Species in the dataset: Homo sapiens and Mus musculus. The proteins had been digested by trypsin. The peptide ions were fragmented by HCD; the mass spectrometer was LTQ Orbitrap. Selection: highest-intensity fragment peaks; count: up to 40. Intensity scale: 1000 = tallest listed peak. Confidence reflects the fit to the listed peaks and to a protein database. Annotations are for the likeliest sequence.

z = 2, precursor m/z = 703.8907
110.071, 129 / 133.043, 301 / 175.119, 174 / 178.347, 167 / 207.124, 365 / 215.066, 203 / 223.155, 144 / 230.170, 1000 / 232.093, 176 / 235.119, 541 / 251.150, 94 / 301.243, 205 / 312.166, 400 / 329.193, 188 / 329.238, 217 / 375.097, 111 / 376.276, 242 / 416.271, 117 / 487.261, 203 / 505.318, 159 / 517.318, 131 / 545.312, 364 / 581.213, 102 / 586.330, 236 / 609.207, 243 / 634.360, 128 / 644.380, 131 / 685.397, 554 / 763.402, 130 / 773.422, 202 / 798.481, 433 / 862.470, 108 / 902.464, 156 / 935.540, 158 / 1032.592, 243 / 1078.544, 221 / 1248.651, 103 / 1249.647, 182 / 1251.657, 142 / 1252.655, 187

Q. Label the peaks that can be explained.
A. y1 = 376.28 | y2 = 505.32 | y3 = 634.36 | y4 = 763.40 | y5 = 862.47 | y7 = 1078.54 | b1 = 329.24 | b2 = 416.27 | b3 = 545.31 | b4 = 644.38 | b5 = 773.42 | b6 = 902.46 | a1 = 301.24 | a3 = 517.32 | cleaved tag = 230.17

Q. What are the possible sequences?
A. (+229.16)-VSEVEEEK(+229.16)
Conf.: 99%
Also possible: nothing close

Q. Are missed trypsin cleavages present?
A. Zero missed sites.

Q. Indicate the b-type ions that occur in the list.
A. b1, b2, b3, b4, b5 and b6.